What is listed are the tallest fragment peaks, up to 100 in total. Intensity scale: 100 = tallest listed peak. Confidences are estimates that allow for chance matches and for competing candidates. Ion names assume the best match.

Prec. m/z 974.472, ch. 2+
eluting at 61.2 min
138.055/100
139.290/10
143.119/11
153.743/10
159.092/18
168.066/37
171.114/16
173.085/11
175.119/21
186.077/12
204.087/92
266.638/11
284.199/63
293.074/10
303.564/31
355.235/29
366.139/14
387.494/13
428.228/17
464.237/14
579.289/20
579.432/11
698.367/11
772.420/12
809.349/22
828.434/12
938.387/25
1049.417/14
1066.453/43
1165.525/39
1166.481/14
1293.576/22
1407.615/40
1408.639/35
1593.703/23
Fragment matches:
- 464.237: y4
- 809.349: y7 +ESE
- 938.387: y8 +E
- 1066.453: y9 +Q
- 1165.525: y10 +V
- 1293.576: y11 +Q
- 1407.615: y12 +N
- 1593.703: y13 +W
- 171.114: b2 +GL
- 284.199: b3 +L
- 355.235: b4 +A
- 1049.417: y9-NH3
- 143.119: a2
- 159.092: immonium W
Match: GLLAWNQVQEESEESTK
Chance of being right: 0.99
Mods: none
Elemental formula: C83H130N22O32
Calculated monoisotopic mass: 1946.9222 Da
Explained intensity: 43%
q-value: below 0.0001
Precursor neutral mass: 1946.929 Da
Order taken from the database: G1-L2, E11-E13, E14-K17

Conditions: The sample originates from Bos taurus. Recorded for this sample: strain: German Holstein; material: kidney cortex and medulla; medium: total mixed ration, 15% crude protein. The sample was digested using trypsin. Data were collected on Q Exactive HF.